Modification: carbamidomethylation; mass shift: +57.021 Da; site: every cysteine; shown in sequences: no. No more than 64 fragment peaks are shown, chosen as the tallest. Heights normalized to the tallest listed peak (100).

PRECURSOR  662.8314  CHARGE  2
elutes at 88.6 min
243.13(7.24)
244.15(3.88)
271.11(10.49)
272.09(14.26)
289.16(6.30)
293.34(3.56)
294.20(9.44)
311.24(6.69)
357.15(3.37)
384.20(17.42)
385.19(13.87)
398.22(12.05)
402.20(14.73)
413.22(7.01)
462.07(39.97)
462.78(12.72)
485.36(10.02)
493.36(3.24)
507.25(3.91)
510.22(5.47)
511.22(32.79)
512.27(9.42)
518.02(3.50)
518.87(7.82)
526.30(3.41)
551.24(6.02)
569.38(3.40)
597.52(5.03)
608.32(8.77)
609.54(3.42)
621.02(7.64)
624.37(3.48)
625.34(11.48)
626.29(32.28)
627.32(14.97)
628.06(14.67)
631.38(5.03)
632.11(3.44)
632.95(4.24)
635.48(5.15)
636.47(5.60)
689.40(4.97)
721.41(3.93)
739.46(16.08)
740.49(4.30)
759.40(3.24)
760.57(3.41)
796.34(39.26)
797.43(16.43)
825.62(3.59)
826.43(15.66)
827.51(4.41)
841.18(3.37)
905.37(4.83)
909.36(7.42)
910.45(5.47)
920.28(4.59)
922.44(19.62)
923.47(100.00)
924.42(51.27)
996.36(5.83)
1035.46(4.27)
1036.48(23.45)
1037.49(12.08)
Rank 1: QCLPSLDLSCK[Label:2H(4)] - near certain, 99%
PTMs: a SILAC label on K11 | Calculated monoisotopic mass: 1323.6465 Da | Mass error: +1.3 ppm | Cleavages seen: 8 of 10 | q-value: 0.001 | Protein: DNA-dependent protein kinase catalytic subunit (PRKDC, P78527) | Measured neutral mass: 1323.648 Da
Peak assignments: 311.24 is y2, 398.22 is y3, 511.22 is y4, 626.29 is y5, 739.46 is y6, 826.43 is y7, 923.47 is y8, 462.07 is y8++, 1036.48 is y9, 518.87 is y9++, 289.16 is b2, 402.20 is b3, 294.20 is y2-NH3, 493.36 is y4-H2O, 608.32 is y5-H2O, 721.41 is y6-H2O, 905.37 is y8-H2O, 271.11 is b2-H2O, 272.09 is b2-NH3, 384.20 is b3-H2O, 796.34 is b7-H2O, 909.36 is b8-H2O, 512.27 is y4 13C, 627.32 is y5 13C, 740.49 is y6 13C, 797.43 is b7-H2O 13C, 827.51 is y7 13C, 924.42 is y8 13C, 1037.49 is y9 13C

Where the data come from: The analysed material came from Homo sapiens. The study identifies interaction partners of the retromer-associated sorting nexin SNX3 in human cells to understand how SNX3-retromer sorts the Wnt chaperone Wntless. GFP, GFP-SNX3 and GFP-SNX12 expressing RPE-1 cells were SILAC-labelled, immunoisolated with GFP traps, pooled and analysed together in one multiplexed LC-MS/MS dataset. Sample details: strain: RPE-1; material: cell lysate; extract: GFP nanotrap immunoprecipitation; silac channels: GFP (light), GFP-SNX3 (medium), GFP-SNX12 (heavy). The proteins underwent trypsin digestion. Note that the data were acquired on LTQ Orbitrap Velos with CID fragmentation. Fragment m/z values are accurate only to about 0.5.